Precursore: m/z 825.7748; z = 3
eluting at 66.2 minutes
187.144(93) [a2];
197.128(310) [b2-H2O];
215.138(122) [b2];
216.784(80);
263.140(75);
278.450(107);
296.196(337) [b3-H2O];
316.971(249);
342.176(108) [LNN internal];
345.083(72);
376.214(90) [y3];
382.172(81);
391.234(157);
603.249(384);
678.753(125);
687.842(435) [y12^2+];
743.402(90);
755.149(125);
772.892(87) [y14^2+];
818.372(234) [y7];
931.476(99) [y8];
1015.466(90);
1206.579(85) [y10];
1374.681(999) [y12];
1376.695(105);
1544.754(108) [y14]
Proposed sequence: LTVYLNNLGIPAFQIHSSMTQK - fairly confident
Modifications: none | Calculated monoisotopic mass: 2474.2992 Da | Precursor mass error: +1.4 ppm | Bonds covered: 7 of 21 | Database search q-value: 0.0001 | Species: Saccharomyces cerevisiae | Measured neutral mass: 2474.303 Da | Order taken from the database: L1-T2, V3-L8, G9-I10, P11-A12, F13-Q14, H16-M19, T20-K22

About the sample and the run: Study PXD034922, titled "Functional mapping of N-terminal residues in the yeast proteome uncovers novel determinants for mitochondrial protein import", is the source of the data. Organism of origin: Saccharomyces cerevisiae. Sample conditions: strain: BY4741; material: cells; genotype: ARD1-protein A tagged; treatment: bait Ard1p (NatA); extract: IgG affinity purification of translating ribosomes (sel-TRAP). The proteins were cleaved with trypsin. Measured on Q Exactive (HCD).